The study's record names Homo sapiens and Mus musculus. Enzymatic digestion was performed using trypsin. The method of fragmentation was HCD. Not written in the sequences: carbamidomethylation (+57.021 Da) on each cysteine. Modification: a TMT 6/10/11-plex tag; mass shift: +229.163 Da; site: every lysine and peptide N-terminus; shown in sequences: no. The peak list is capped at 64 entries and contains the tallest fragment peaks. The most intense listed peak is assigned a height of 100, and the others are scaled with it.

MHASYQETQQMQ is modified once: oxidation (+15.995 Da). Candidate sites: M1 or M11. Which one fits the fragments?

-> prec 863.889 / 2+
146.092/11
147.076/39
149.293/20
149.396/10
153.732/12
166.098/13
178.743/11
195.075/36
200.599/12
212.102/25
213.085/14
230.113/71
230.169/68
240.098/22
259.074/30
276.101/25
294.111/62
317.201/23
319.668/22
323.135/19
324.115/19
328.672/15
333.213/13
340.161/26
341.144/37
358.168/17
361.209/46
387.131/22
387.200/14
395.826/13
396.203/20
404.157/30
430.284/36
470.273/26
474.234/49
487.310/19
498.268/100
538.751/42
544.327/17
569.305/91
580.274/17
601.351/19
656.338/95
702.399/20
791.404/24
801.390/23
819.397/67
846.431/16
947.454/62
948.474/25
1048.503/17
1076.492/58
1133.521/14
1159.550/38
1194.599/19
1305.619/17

ion(s): b(2)+ at 498.268, b(3)+ at 569.305 and b(4)+ at 656.338 | fits: M11 | does not fit: M1. The modification is assigned to M11: MHASYQETQQM[Oxidation]Q.

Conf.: very high, 99%
Fragment assignments: y(1)+ = 147.076; y(2)-CH4SO+ = 230.113; intact tag = 230.169; y(2)-H2O+ = 276.101; y(2)+ = 294.111; a(1)+ = 333.213; y(3)-CH4SO+ = 358.168; b(1)+ = 361.209; y(3)-H2O+ = 404.157; a(2)+ = 470.273; b(6)++ = 474.234; b(2)+ = 498.268; b(7)++ = 538.751; b(3)+ = 569.305; b(8)-H2O++ = 580.274; b(4)+ = 656.338; a(5)+ = 791.404; b(5)-H2O+ = 801.390; b(5)+ = 819.397; b(6)+ = 947.454; a(7)+ = 1048.503; b(7)+ = 1076.492; b(8)-H2O+ = 1159.550; b(9)+ = 1305.619